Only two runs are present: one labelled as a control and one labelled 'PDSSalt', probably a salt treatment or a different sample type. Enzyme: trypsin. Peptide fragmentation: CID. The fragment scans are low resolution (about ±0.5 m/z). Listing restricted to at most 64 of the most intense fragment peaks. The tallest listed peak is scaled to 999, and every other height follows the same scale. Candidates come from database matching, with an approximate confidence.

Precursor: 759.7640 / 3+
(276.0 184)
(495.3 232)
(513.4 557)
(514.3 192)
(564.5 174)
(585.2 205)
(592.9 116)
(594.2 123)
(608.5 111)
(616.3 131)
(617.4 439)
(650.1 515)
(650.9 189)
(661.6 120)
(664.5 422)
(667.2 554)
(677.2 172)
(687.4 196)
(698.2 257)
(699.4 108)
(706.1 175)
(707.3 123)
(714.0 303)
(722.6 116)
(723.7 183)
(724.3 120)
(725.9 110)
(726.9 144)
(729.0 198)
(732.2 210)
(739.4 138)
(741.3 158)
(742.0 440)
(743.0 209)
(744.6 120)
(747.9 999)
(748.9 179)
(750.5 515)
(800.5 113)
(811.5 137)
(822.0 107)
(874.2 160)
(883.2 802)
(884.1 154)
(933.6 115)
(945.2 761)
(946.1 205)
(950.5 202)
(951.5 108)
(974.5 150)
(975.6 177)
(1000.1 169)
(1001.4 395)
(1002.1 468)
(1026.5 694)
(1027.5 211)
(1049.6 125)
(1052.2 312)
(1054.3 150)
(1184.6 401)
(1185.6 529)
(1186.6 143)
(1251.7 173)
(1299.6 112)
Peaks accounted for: 276.0 -> y2 +TR; 616.3 -> y5 +QVL; 687.4 -> y6 +A; 800.5 -> y7 +I; 1026.5 -> y9 +PE; 564.5 -> y10(2+) +T; 664.5 -> y12(2+) +VT; 714.0 -> y13(2+) +V; 883.2 -> y17(2+); 1054.3 -> y21(2+); 950.5 -> b11; 1049.6 -> b12 +V; 1251.7 -> b14 +TT; 739.4 -> b16(2+) +PE; 945.2 -> b20(2+); 1001.4 -> b21(2+) +L; 1052.2 -> b22(2+) +T; 874.2 -> y17-H2O(2+); 495.3 -> b6-H2O; 617.4 -> b14-H2O(2+); 951.5 -> b11 13C; 1027.5 -> y9 13C
Sequence: GIGN(deam)GIPLGAVVTTPEIAQVLTR
Conf.: 90%
Runners-up: n/a
Formula: C101H173N27O32 | Calculated monoisotopic mass: 2276.2740 Da | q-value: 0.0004 | Neutral mass: 2276.270 Da | Residues whose order the peaks leave open: G1-I2, G3-I6, P7-A10, P15-E16, Q19-V20